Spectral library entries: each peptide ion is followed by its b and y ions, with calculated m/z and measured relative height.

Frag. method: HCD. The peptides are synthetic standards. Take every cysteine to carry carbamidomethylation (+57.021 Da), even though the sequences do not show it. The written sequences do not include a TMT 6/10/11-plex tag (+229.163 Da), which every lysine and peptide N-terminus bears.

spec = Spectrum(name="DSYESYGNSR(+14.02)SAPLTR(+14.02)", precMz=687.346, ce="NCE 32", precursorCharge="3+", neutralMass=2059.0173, ions=[
    (189.13, 999, "y(1)"),
    (345.20, 529, "b(1)"),
    (432.23, 110, "b(2)"),
    (458.27, 130, "y(8) 2+"),
    (500.32, 430, "y(4)"),
    (571.36, 270, "y(5)"),
    (595.29, 210, "b(3)"),
    (625.34, 120, "y(11) 2+"),
    (658.39, 809, "y(6)"),
    (668.85, 759, "y(12) 2+"),
    (701.83, 210, "b(10) 2+"),
    (724.34, 509, "b(4)"),
    (733.37, 160, "y(13) 2+"),
    (745.34, 110, "b(11) 2+"),
    (780.86, 500, "b(12) 2+"),
    (811.37, 360, "b(5)"),
    (814.90, 140, "y(14) 2+"),
    (829.39, 100, "b(13) 2+"),
    (858.42, 939, "y(15) 2+"),
    (885.93, 559, "b(14) 2+"),
    (936.45, 819, "b(15) 2+"),
    (974.43, 130, "b(6)"),
    (1031.45, 160, "b(7)"),
    (1145.49, 120, "b(8)")
])

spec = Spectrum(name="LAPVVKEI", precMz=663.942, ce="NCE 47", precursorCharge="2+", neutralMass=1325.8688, ions=[
    (343.25, 999, "b(1)"),
    (414.29, 619, "b(2)"),
    (511.34, 90, "b(3)"),
    (533.87, 20, "b(6) 2+"),
    (598.39, 10, "b(7) 2+"),
    (610.41, 200, "b(4)"),
    (618.40, 200, "y(3)"),
    (709.48, 70, "b(5)"),
    (717.47, 140, "y(4)"),
    (816.54, 20, "y(5)"),
    (913.59, 120, "y(6)"),
    (984.63, 40, "y(7)")
])

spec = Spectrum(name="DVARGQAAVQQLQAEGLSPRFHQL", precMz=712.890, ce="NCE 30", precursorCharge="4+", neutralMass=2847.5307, ions=[
    (132.10, 10, "y(1)"),
    (260.16, 40, "y(2)"),
    (336.21, 10, "b(4) 2+"),
    (345.20, 30, "b(1)"),
    (397.22, 20, "y(3)"),
    (399.22, 30, "y(6) 2+"),
    (442.74, 40, "y(7) 2+"),
    (464.26, 40, "b(7) 2+"),
    (499.28, 20, "y(8) 2+"),
    (499.78, 250, "b(8) 2+"),
    (527.79, 50, "y(9) 2+"),
    (549.32, 390, "b(9) 2+"),
    (592.31, 30, "y(10) 2+"),
    (613.35, 490, "b(10) 2+"),
    (627.83, 30, "y(11) 2+"),
    (641.35, 10, "y(17) 3+"),
    (677.38, 999, "b(11) 2+"),
    (691.86, 20, "y(12) 2+"),
    (700.39, 20, "y(5)"),
    (707.71, 10, "y(19) 3+"),
    (733.92, 430, "b(12) 2+"),
    (769.09, 40, "b(20) 3+"),
    (797.44, 130, "y(6)"),
    (797.95, 190, "b(13) 2+"),
    (818.11, 40, "b(21) 3+"),
    (833.47, 90, "b(14) 2+"),
    (863.80, 180, "b(22) 3+"),
    (884.47, 140, "y(7)"),
    (897.99, 50, "b(15) 2+"),
    (926.50, 80, "b(16) 2+"),
    (983.04, 10, "b(17) 2+"),
    (997.56, 40, "y(8)"),
    (998.56, 20, "b(8)"),
    (1026.56, 10, "b(18) 2+"),
    (1054.58, 150, "y(9)"),
    (1097.63, 10, "b(9)"),
    (1183.62, 80, "y(10)"),
    (1225.69, 10, "b(10)"),
    (1254.66, 100, "y(11)"),
    (1382.72, 50, "y(12)")
])

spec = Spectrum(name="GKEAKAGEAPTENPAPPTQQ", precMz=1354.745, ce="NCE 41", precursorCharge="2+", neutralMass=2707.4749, ions=[
    (275.14, 60, "y(2)"),
    (473.24, 190, "y(4)"),
    (570.29, 999, "y(5)"),
    (644.45, 40, "b(2)"),
    (773.49, 140, "b(3)"),
    (844.53, 70, "b(4)"),
    (864.52, 60, "b(11) 2+"),
    (929.04, 140, "b(12) 2+"),
    (986.06, 370, "b(13) 2+"),
    (1034.59, 40, "b(14) 2+"),
    (1201.79, 120, "b(5)"),
    (1272.82, 70, "b(6)"),
    (1329.85, 50, "b(7)"),
    (1458.89, 120, "b(8)"),
    (1529.93, 60, "b(9)")
])

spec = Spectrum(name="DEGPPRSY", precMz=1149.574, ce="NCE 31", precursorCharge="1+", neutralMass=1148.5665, ions=[
    (474.24, 60, "b(2)"),
    (531.26, 60, "b(3)"),
    (619.32, 70, "y(5)"),
    (628.31, 50, "b(4)"),
    (676.34, 549, "y(6)"),
    (805.38, 999, "y(7)"),
    (881.47, 60, "b(6)"),
    (968.50, 50, "b(7)")
])

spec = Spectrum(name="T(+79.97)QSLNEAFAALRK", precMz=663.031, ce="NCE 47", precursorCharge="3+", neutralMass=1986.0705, ions=[
    (266.69, 40, "y(2) 2+"),
    (323.23, 50, "y(3) 2+"),
    (358.75, 80, "y(4) 2+"),
    (376.28, 999, "y(1)"),
    (394.27, 70, "y(5) 2+"),
    (411.18, 170, "b(1)"),
    (467.81, 70, "y(6) 2+"),
    (503.32, 300, "y(7) 2+"),
    (532.38, 50, "y(2)"),
    (539.24, 20, "b(2)"),
    (567.85, 60, "y(8) 2+"),
    (624.87, 130, "y(9) 2+"),
    (626.27, 70, "b(3)"),
    (645.46, 40, "y(3)"),
    (681.41, 60, "y(10) 2+"),
    (724.92, 100, "y(11) 2+"),
    (739.36, 40, "b(4)"),
    (787.54, 120, "y(5)"),
    (788.95, 50, "y(12) 2+"),
    (853.40, 60, "b(5)"),
    (934.60, 130, "y(6)"),
    (982.44, 20, "b(6)"),
    (1005.64, 130, "y(7)"),
    (1053.48, 20, "b(7)"),
    (1134.68, 80, "y(8)"),
    (1248.73, 110, "y(9)"),
    (1448.84, 40, "y(11)")
])